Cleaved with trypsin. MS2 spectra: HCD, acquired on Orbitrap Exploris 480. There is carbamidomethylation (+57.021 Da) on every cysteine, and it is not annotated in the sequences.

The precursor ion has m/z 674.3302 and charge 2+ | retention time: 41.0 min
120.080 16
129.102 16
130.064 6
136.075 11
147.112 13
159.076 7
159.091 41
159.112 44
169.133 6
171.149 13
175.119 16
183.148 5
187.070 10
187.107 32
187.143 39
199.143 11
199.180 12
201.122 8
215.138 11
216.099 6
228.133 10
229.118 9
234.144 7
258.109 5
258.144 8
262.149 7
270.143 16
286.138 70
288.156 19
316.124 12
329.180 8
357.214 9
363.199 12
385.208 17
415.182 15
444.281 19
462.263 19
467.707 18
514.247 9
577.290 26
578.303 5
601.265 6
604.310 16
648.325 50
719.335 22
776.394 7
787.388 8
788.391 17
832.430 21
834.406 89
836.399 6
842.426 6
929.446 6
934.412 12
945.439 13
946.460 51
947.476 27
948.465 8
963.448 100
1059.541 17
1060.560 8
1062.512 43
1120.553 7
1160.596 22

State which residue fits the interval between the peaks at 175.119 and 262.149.
The gap amounts to 87.030; the matching residue is serine (S) at residue mass 87.032.

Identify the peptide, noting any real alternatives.
1. ADVVEWADVTSR: very strong

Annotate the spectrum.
{"963.448": "y8", "834.406": "y7", "286.138": "b3", "648.325": "y6", "1062.512": "y9", "159.091": "immonium W", "577.290": "y5", "462.263": "y4", "288.156": "internal-VTS", "385.208": "b4", "175.119": "y1", "270.143": "internal-VTS-H2O", "171.149": "internal-VV-CO", "945.439": "y8-H2O", "363.199": "y3", "199.143": "internal-VV", "187.070": "b2", "229.118": "internal-VE", "514.247": "b5", "201.122": "internal-VT", "258.144": "a3", "262.149": "y2", "159.076": "a2"}

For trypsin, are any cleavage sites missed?
None present.

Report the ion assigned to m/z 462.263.
The identity of the m/z 462.263 peak is y4: the last 4 residues (VTSR), charge 1+.

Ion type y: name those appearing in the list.
y1, y2, y3, y4, y5, y6, y7, y8 and y9.

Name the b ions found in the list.
b2, b3, b4 and b5.